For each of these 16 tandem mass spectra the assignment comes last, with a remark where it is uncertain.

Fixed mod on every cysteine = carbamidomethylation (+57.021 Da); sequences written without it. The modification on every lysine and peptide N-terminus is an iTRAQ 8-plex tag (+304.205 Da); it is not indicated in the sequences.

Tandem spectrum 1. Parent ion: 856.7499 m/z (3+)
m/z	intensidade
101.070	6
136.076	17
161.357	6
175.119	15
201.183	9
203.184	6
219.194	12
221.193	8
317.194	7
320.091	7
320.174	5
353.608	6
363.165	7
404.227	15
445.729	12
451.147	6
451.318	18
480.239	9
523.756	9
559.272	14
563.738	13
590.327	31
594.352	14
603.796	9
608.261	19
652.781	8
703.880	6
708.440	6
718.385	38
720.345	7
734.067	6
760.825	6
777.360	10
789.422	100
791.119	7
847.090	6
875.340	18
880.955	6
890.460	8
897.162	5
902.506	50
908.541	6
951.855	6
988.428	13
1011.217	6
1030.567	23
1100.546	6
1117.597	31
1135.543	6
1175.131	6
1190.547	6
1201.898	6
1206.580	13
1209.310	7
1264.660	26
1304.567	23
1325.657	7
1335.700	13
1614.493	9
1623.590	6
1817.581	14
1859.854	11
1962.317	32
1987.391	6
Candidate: unknown

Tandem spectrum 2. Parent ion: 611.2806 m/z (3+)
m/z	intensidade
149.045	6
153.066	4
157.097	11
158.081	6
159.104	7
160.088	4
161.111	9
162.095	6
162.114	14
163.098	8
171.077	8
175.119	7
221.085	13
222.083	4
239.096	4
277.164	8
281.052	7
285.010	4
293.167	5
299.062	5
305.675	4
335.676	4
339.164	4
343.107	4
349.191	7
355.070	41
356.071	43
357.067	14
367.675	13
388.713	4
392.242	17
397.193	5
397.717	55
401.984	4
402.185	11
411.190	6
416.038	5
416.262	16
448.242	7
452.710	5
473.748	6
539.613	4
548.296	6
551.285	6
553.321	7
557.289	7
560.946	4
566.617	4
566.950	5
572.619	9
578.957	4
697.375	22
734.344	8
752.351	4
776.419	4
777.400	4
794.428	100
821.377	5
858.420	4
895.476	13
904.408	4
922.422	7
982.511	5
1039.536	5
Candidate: SSS[Phospho]M[Oxidation]GSTPSGHGIAR
Est. probability: 50%
Lower-ranked matches: SS[Phospho]SM[Oxidation]GSTPSGHGIAR, probability 45%
Positional isomers that this scan does not fully resolve.
Fragment assignments, assuming the first: {"175.119": "y1", "277.164": "y5^2", "305.675": "y6^2", "349.191": "y7^2", "388.713": "y8-H2O^2", "392.242": "b1", "397.717": "y8^2", "416.262": "y4", "448.242": "y9^2", "548.296": "b3-H3PO4", "553.321": "y5", "697.375": "y7", "752.351": "b5-H3PO4", "776.419": "y8-H2O", "777.400": "y8-NH3", "794.428": "y8", "895.476": "y9", "982.511": "y10", "1039.536": "y11"}

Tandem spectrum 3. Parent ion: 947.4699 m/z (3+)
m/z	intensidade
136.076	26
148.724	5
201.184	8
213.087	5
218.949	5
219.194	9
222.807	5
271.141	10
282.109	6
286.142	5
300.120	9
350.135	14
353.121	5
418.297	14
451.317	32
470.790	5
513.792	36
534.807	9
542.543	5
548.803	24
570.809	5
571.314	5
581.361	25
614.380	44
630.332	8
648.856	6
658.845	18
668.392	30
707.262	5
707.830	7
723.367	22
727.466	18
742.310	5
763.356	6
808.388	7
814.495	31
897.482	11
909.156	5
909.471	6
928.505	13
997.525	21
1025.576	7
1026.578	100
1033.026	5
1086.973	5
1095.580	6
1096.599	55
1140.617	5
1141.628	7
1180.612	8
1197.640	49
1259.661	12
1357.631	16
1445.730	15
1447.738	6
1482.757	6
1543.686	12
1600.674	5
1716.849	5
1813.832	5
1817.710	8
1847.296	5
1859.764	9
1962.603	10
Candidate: unknown

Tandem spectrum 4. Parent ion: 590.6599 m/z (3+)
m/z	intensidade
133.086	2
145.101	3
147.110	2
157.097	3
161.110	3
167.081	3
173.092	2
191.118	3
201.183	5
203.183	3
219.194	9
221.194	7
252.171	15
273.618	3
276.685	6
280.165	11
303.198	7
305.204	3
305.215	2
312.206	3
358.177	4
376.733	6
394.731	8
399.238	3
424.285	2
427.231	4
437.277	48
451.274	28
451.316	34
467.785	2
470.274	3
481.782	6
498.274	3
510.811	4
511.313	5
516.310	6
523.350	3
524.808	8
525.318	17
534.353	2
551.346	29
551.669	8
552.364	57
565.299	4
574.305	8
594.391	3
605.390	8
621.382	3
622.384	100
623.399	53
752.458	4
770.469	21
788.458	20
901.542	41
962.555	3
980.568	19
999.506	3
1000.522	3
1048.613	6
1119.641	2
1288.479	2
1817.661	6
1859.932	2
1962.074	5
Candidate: FVAPS[Phospho]LFATK with an M+1 precursor
Est. probability: 90%
Fragment assignments: {"173.092": "AT internal", "276.685": "y2^2", "303.198": "y3-H2O^2", "305.215": "whole tag", "312.206": "y3^2", "376.733": "y4-H2O^2", "424.285": "a1", "451.316": "y1", "523.350": "a2", "525.318": "y7-H3PO4^2", "534.353": "y2-H2O", "551.346": "b2", "552.364": "y2", "565.299": "y7-H2O^2", "574.305": "y7^2", "594.391": "a3", "605.390": "y3-H2O", "622.384": "b3", "623.399": "y3", "752.458": "y4-H2O", "770.469": "y4", "788.458": "b5-H3PO4", "901.542": "b6-H3PO4", "1048.613": "b7-H3PO4", "1119.641": "b8-H3PO4"}

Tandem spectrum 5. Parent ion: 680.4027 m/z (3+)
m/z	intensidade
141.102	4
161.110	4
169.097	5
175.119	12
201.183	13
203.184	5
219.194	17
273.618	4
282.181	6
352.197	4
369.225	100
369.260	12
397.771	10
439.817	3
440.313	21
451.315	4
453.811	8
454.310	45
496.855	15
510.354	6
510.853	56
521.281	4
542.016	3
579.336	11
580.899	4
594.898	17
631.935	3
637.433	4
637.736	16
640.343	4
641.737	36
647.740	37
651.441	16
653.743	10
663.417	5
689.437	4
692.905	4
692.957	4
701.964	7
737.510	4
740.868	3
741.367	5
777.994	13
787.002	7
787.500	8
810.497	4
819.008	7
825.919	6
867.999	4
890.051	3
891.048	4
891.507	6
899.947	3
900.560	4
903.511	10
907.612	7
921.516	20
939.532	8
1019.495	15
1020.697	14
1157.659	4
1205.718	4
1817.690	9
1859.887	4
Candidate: KGLLPALTST[Phospho]PPR
Est. probability: 65%
Lower-ranked matches: KGLLPALTS[Phospho]TPPR, probability 20%; KGLLPALT[Phospho]STPPR, probability 15%
Positional isomers that this scan does not fully resolve.
Fragment assignments, assuming the first: {"141.102": "PA-CO internal", "169.097": "PA internal", "175.119": "y1", "282.181": "LPA internal", "352.197": "y3-NH3", "369.225": "y3", "369.260": "b1^2", "397.771": "b2^2", "454.310": "b3^2", "510.853": "b4^2", "594.898": "b6^2", "640.343": "y6-H3PO4", "647.740": "precursor-H3PO4^3", "651.441": "b7^2", "692.957": "b8-H2O^2", "701.964": "b8^2", "737.510": "b1", "787.002": "b10-H3PO4^2", "787.500": "b10-H3PO4^2 iso1", "907.612": "b3", "921.516": "y9-H3PO4", "1019.495": "y9", "1020.697": "b4"}

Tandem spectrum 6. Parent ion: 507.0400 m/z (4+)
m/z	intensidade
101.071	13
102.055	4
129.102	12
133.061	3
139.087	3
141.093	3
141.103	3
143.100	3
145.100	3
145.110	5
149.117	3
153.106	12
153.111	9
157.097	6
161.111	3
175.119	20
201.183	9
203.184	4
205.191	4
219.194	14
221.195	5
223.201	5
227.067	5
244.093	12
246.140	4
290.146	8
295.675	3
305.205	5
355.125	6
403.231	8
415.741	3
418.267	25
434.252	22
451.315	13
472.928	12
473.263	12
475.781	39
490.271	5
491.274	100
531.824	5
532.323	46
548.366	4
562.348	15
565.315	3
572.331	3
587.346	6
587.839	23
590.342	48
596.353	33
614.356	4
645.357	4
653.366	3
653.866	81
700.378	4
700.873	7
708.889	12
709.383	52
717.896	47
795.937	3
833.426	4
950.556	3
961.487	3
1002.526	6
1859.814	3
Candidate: EGVQDQLDKLDR with an M+1 precursor
Est. probability: 99%
Fragment assignments: {"101.071": "immonium Q", "102.055": "immonium E", "129.102": "GV-CO internal", "157.097": "GV internal", "175.119": "y1", "244.093": "QD internal", "290.146": "y2", "403.231": "y3", "418.267": "y4^2", "434.252": "b1", "473.263": "b2-H2O", "475.781": "y5^2", "491.274": "b2", "532.323": "y6^2", "562.348": "a3", "572.331": "b3-H2O", "587.346": "y7-H2O^2", "587.839": "y7-NH3^2", "590.342": "b3", "596.353": "y7^2", "645.357": "y8-NH3^2", "653.866": "y8^2", "708.889": "y9-H2O^2", "709.383": "y9-NH3^2", "717.896": "y9^2", "795.937": "y11^2", "833.426": "b5", "950.556": "y5", "961.487": "b6"}

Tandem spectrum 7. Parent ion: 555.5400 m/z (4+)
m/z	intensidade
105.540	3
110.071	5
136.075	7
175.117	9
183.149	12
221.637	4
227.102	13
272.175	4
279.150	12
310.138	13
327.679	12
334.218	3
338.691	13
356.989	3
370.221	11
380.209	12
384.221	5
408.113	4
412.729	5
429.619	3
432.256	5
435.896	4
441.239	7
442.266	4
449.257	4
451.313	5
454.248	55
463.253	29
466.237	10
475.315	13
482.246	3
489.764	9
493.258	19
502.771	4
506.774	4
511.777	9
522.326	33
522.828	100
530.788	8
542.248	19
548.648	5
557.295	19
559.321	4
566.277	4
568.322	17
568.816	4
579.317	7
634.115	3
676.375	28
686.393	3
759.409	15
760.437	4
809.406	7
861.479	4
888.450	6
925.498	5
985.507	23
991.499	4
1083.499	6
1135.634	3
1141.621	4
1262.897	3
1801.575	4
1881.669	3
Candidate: HDPIGTPLPET[Phospho]PIYQR with an M+1 precursor
Est. probability: 90%
Fragment assignments: {"110.071": "immonium H", "136.075": "immonium Y", "175.117": "y1", "221.637": "b1^2", "227.102": "PE internal", "279.150": "b2^2", "327.679": "b3^2", "338.691": "y5^2", "380.209": "y6-H3PO4^2", "384.221": "b4^2", "408.113": "PET[Phospho] internal", "412.729": "b5^2", "442.266": "b1", "454.248": "b6-H2O^2", "463.253": "b6^2", "466.237": "y3", "493.258": "y8-H3PO4^2", "502.771": "b7-H2O^2", "511.777": "b7^2", "530.788": "precursor-H3PO4^4", "542.248": "y8^2", "557.295": "b2", "559.321": "b8-H2O^2", "568.322": "b8^2", "568.816": "b8^2 iso1", "579.317": "y4", "676.375": "y5", "759.409": "y6-H3PO4", "888.450": "y7-H3PO4", "925.498": "b6", "985.507": "y8-H3PO4", "1083.499": "y8", "1135.634": "b8"}

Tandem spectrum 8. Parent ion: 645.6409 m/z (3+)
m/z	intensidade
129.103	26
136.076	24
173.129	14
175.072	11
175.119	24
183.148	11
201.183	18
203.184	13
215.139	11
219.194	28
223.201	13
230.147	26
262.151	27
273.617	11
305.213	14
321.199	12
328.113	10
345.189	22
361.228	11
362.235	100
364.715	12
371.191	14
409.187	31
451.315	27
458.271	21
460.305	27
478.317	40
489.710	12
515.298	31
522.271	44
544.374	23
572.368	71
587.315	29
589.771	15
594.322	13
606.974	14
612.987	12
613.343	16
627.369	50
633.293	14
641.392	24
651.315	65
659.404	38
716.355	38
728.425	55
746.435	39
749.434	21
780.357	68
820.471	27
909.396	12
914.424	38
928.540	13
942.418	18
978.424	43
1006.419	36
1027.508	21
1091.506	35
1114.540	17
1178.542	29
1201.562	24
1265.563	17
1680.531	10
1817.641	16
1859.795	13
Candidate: GPLSSIS[Phospho]EEEIM[Oxidation]SR
Est. probability: 99%
Fragment assignments: {"175.072": "SS internal", "175.119": "y1", "262.151": "y2", "305.213": "whole tag", "345.189": "y3-CH4SO", "362.235": "b1", "409.187": "y3", "458.271": "y4-CH4SO", "489.710": "y8-H3PO4^2", "522.271": "y4", "544.374": "a3", "572.368": "b3", "587.315": "y5-CH4SO", "589.771": "y10-H3PO4^2", "612.987": "precursor-H3PO4^3", "641.392": "b4-H2O", "651.315": "y5", "659.404": "b4", "716.355": "y6-CH4SO", "728.425": "b5-H2O", "746.435": "b5", "780.357": "y6", "909.396": "y7", "928.540": "b7-H3PO4", "978.424": "y8-H3PO4", "1091.506": "y9-H3PO4", "1178.542": "y10-H3PO4", "1265.563": "y11-H3PO4"}

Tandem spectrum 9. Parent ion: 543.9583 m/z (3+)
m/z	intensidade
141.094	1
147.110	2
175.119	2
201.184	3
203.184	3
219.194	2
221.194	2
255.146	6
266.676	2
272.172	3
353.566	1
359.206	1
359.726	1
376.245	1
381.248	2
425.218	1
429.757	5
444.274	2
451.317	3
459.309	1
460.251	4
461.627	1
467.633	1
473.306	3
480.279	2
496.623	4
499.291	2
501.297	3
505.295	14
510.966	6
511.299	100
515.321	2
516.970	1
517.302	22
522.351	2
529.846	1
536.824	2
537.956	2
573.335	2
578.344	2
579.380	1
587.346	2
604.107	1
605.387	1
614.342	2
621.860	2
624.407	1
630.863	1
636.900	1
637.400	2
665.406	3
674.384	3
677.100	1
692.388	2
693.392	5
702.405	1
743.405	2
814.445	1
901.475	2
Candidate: ARVSAS[Phospho]TLTSPR
Est. probability: 95%
Fragment assignments: {"175.119": "y1", "255.146": "y2-NH3", "266.676": "b2^2", "272.172": "y2", "359.206": "y3", "359.726": "b4^2", "376.245": "b1", "429.757": "b6-H3PO4^2", "460.251": "y4", "480.279": "b7-H3PO4^2", "511.299": "precursor-H3PO4^3", "515.321": "b2-NH3", "536.824": "b8-H3PO4^2", "537.956": "precursor-H2O^3", "573.335": "y5", "587.346": "b9-H3PO4^2", "630.863": "b10-H3PO4^2", "674.384": "y6", "743.405": "y7-H3PO4", "814.445": "y8-H3PO4", "901.475": "y9-H3PO4"}

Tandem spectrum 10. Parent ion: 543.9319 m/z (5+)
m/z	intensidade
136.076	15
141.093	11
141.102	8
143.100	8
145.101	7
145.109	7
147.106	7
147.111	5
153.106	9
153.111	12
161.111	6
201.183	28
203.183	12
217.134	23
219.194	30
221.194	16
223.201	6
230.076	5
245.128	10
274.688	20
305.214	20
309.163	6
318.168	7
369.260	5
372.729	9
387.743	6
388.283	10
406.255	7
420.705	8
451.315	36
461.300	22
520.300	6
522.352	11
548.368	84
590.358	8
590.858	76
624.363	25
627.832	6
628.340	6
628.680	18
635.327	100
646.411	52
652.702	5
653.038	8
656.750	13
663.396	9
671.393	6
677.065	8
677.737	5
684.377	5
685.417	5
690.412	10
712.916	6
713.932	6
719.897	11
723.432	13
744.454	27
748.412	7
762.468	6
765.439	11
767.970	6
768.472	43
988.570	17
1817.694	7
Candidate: TNDIKPFPKVDPK
Est. probability: 99%
Fragment assignments: {"217.134": "PF-CO internal", "230.076": "ND internal", "245.128": "PF internal", "274.688": "y2^2", "305.214": "whole tag", "372.729": "y4-H2O^2", "406.255": "b1", "451.315": "y1", "520.300": "b2", "548.368": "y2", "590.858": "b5^2", "635.327": "b3", "646.411": "y6^2", "656.750": "y9^3", "663.396": "y3", "712.916": "b7^2", "723.432": "b11^3", "744.454": "y4-H2O", "748.412": "b4", "762.468": "y4", "768.472": "y8^2", "988.570": "PFPKVD internal"}

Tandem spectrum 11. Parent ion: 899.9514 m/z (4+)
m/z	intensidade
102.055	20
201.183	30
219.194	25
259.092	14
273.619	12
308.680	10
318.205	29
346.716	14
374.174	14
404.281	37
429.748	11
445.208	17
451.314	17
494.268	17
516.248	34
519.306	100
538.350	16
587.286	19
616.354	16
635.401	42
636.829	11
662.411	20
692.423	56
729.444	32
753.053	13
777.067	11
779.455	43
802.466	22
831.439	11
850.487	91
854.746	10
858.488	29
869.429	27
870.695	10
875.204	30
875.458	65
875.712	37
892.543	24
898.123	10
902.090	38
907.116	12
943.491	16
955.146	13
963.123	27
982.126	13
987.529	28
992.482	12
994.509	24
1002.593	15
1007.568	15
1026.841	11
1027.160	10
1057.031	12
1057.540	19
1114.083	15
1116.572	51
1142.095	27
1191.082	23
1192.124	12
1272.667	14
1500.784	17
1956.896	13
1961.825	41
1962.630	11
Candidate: no reliable match

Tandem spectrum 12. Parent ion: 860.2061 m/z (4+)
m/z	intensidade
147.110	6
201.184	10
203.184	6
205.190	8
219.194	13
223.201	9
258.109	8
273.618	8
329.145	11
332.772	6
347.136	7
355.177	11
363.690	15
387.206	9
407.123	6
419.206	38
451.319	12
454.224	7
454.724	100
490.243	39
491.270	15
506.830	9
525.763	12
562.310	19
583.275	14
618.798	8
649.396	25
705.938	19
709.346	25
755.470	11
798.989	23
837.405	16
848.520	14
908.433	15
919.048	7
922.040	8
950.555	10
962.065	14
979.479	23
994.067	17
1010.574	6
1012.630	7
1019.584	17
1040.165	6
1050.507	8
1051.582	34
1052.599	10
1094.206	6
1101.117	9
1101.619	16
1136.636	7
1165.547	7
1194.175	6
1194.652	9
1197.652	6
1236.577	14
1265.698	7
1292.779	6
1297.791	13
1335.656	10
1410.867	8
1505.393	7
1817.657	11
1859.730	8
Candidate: GEAM[Oxidation]QAAADAVDSGM[Oxidation]VSVIGLDKEK with an M+1 precursor
Est. probability: 99%
Fragment assignments: {"258.109": "AAD internal", "329.145": "AAAD internal", "347.136": "AM[Oxidation]Q internal", "407.123": "DSGM[Oxidation] internal", "451.319": "y1", "491.270": "b2", "506.830": "y3^2", "562.310": "b3", "649.396": "y6^2", "705.938": "y7^2", "709.346": "b4", "755.470": "y8^2", "798.989": "y9^2", "837.405": "b5", "848.520": "y10^2", "908.433": "b6", "922.040": "y11^2", "950.555": "y12^2", "962.065": "y13-CH4SO^2", "979.479": "b7", "994.067": "y13^2", "1019.584": "y14-CH4SO^2", "1050.507": "b8", "1051.582": "y14^2", "1101.117": "y15^2", "1101.619": "y15^2 iso1", "1136.636": "y16^2", "1165.547": "b9", "1236.577": "b10", "1297.791": "y6", "1335.656": "b11", "1410.867": "y7"}

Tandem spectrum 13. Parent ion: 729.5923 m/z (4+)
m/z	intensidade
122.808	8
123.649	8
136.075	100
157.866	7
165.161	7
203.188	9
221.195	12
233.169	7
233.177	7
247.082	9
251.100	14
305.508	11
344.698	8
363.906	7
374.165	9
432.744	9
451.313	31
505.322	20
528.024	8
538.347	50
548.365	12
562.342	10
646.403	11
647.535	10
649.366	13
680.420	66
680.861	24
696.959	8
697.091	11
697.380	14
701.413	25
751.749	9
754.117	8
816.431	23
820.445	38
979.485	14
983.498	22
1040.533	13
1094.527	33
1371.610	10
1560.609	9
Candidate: no reliable match

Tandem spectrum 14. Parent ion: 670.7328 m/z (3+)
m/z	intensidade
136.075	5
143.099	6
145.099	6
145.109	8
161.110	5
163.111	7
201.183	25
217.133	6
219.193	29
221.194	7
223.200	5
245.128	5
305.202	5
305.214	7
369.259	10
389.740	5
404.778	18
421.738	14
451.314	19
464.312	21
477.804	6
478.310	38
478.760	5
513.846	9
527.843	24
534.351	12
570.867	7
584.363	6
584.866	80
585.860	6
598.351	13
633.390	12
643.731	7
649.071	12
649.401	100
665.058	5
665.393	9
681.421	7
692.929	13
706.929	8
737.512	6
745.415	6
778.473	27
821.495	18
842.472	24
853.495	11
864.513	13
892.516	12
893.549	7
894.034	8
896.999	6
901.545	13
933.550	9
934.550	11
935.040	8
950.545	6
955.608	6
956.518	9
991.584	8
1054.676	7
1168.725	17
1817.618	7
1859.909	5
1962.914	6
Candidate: KAFVNPFM[Oxidation]K
Est. probability: 99%
Fragment assignments: {"305.214": "whole tag", "369.259": "b1^2", "389.740": "y4-CH4SO^2", "404.778": "b2^2", "421.738": "y4^2", "451.314": "y1", "478.310": "b3^2", "478.760": "y5^2", "527.843": "b4^2", "534.351": "y2-CH4SO", "584.866": "b5^2", "598.351": "y2", "633.390": "b6^2", "649.401": "precursor-CH4SO^3", "665.058": "precursor-NH3^3", "665.393": "precursor-NH3^3 iso1", "681.421": "y3-CH4SO", "706.929": "b7^2", "737.512": "b1", "745.415": "y3", "778.473": "y4-CH4SO", "842.472": "y4", "892.516": "y5-CH4SO", "955.608": "b3", "956.518": "y5", "991.584": "y6-CH4SO", "1054.676": "b4", "1168.725": "b5"}

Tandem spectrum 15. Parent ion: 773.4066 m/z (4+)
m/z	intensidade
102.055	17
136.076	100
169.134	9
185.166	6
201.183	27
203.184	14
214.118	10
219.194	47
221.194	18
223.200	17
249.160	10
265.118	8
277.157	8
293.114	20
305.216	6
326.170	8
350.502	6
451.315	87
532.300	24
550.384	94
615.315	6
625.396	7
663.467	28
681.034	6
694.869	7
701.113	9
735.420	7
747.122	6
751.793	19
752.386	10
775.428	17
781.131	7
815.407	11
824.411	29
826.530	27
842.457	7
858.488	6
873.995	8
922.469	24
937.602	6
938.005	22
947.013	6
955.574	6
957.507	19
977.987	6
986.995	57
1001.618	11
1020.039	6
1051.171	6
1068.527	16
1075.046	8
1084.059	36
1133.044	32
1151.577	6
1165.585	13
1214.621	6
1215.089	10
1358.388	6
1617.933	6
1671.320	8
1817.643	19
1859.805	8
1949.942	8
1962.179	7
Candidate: SAS[Phospho]PTKQDSGPVEYEYLVK
Est. probability: 85%
Lower-ranked matches: S[Phospho]ASPTKQDSGPVEYEYLVK, probability 10%
Positional isomers that this scan does not fully resolve.
Fragment assignments, assuming the first: {"102.055": "immonium E", "136.076": "immonium Y", "249.160": "YL-CO internal", "265.118": "EY-CO internal", "277.157": "YL internal", "293.114": "EY internal", "305.216": "whole tag", "326.170": "PVE internal", "451.315": "y1", "532.300": "b3-H3PO4", "550.384": "y2", "663.467": "y3", "694.869": "b7^2", "752.386": "b8^2", "775.428": "b10-H3PO4^2", "815.407": "b10-H2O^2", "824.411": "b10^2", "826.530": "y4", "922.469": "b12^2", "938.005": "b13-H3PO4^2", "955.574": "y5", "977.987": "b13-H2O^2", "986.995": "b13^2", "1068.527": "b14^2", "1084.059": "b15-H3PO4^2", "1133.044": "b15^2", "1165.585": "b16-H3PO4^2"}

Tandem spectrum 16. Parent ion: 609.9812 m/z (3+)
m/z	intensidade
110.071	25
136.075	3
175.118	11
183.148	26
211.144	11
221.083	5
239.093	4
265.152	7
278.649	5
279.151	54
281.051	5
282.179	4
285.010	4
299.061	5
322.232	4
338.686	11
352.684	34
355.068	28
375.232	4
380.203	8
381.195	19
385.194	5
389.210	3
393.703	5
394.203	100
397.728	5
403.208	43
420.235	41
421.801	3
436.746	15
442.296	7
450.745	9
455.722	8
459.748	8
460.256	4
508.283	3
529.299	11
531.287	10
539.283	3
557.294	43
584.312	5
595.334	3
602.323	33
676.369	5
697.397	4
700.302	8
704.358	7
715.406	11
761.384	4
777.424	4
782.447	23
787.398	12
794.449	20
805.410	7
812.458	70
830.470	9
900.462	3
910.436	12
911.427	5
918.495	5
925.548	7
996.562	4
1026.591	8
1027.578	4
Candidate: DHFTLPIASS[Phospho]TVR
Est. probability: 70%
Lower-ranked matches: DHFTLPIAS[Phospho]STVR, probability 25%
Positional isomers that this scan does not fully resolve.
Fragment assignments, assuming the first: {"110.071": "immonium H", "175.118": "y1", "183.148": "LP-CO internal", "211.144": "LP internal", "279.151": "b2^2", "282.179": "PIA internal", "352.684": "b3^2", "375.232": "y3", "394.203": "b4-H2O^2", "403.208": "b4^2", "420.235": "b1", "450.745": "b5-H2O^2", "455.722": "y8^2", "459.748": "b5^2", "460.256": "b5^2 iso1", "508.283": "b6^2", "529.299": "a2", "531.287": "y5-H3PO4", "539.283": "b2-H2O", "557.294": "b2", "602.323": "y6-H3PO4", "676.369": "a3", "700.302": "y6", "704.358": "b3", "715.406": "y7-H3PO4", "777.424": "a4", "787.398": "b4-H2O", "805.410": "b4", "812.458": "y8-H3PO4", "910.436": "y8", "911.427": "y8 iso1", "918.495": "b5", "925.548": "y9-H3PO4", "1026.591": "y10-H3PO4", "1027.578": "y10-H3PO4 iso1"}

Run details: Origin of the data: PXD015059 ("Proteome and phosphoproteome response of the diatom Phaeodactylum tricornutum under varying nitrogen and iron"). Biological source: Phaeodactylum tricornutum. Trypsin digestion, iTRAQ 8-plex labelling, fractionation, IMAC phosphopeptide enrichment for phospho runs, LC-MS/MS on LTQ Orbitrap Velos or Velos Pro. For these measurements the instrument was LTQ Orbitrap Velos.